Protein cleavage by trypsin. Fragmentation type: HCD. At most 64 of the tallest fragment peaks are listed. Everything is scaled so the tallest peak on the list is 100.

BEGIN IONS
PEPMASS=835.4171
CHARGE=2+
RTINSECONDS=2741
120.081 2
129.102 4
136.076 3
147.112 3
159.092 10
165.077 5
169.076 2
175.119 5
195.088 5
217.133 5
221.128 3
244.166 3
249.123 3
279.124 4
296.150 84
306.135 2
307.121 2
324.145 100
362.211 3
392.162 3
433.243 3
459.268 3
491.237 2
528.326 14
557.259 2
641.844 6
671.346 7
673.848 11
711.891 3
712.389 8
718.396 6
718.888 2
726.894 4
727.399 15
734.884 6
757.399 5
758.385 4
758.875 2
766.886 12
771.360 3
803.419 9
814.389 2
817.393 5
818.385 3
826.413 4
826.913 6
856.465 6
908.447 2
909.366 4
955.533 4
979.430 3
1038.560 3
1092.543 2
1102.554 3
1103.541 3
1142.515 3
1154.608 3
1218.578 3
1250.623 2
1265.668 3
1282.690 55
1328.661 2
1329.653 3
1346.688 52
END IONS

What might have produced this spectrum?
  HWPFM(+15.99)VVNDAGRPK - 99%

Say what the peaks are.
324.145 b2, 296.150 a2, 1282.690 y12-CH4SO, 1346.688 y12, 528.326 y5, 766.886 y13++, 673.848 y12++, 159.092 Imm-W, 803.419 prec-CH4SO++, 826.913 prec-NH3++, 734.884 y13-CH4SO++, 641.844 y12-CH4SO++, 856.465 y8, 757.399 y7, 826.413 prec-H2O++, 129.102 y1-H2O, 955.533 y9, 1142.515 b9, 392.162 int(PFM(+15.99)), 147.112 y1, 1329.653 y12-NH3, 244.166 y2, 120.081 Imm-F, 306.135 b2-H2O